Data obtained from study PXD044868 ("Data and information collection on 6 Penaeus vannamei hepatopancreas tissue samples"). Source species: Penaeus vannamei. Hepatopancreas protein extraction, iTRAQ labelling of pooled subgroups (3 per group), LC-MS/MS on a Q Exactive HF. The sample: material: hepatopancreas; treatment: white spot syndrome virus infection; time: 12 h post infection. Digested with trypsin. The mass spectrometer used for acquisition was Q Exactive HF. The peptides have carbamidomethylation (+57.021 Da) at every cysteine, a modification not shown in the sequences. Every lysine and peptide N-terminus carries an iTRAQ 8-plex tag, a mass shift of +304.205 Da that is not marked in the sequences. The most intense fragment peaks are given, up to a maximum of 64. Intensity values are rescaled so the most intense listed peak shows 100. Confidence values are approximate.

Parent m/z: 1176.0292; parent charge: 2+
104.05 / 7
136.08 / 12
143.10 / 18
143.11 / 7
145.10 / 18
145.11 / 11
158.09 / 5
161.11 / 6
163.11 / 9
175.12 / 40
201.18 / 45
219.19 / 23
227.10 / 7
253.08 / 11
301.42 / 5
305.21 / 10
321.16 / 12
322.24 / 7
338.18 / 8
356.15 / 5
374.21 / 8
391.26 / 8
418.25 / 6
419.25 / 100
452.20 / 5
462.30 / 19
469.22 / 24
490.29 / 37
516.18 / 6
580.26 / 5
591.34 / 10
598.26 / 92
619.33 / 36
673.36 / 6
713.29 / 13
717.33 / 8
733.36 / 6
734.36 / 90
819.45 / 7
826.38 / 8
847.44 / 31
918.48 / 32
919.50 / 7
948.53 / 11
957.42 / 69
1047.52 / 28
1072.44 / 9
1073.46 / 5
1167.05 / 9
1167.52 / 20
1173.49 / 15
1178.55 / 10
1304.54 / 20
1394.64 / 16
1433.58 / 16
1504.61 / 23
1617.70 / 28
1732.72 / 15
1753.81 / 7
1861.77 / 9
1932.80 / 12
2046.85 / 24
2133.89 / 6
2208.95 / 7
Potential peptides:
1. NAEDLAEMTDMLDEMYR, probability 99%
Modifications: only the fixed ones
Theoretical neutral mass: 2350.0434 Da
Error: +0.2 ppm
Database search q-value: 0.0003
From protein: Laminin subunit beta-1 (C7M84_007646, A0A423TBN1)
Position in protein: 1225-1241
Taxon: Penaeus vannamei
Fragment annotation: Imm-M (104.05), Imm-Y (136.08), y1-NH3 (158.09), y1 (175.12), whole tag (305.21), y2-NH3 (321.16), y2 (338.18), a1 (391.26), b1 (419.25), y3-NH3 (452.20), a2 (462.30), y3 (469.22), b2 (490.29), y4-H2O (580.26), a3 (591.34), y4 (598.26), b3 (619.33), y5 (713.29), b4-NH3 (717.33), b4 (734.36), a5 (819.45), y6 (826.38), b5 (847.44), b6 (918.48), y7 (957.42), b7 (1047.52), y8 (1072.44), precursor-NH3++ (1167.52), y9 (1173.49), b8 (1178.55), y10 (1304.54), b10 (1394.64), y11 (1433.58), y12 (1504.61), y13 (1617.70), y14 (1732.72), b13 (1753.81), y15 (1861.77), y16 (1932.80)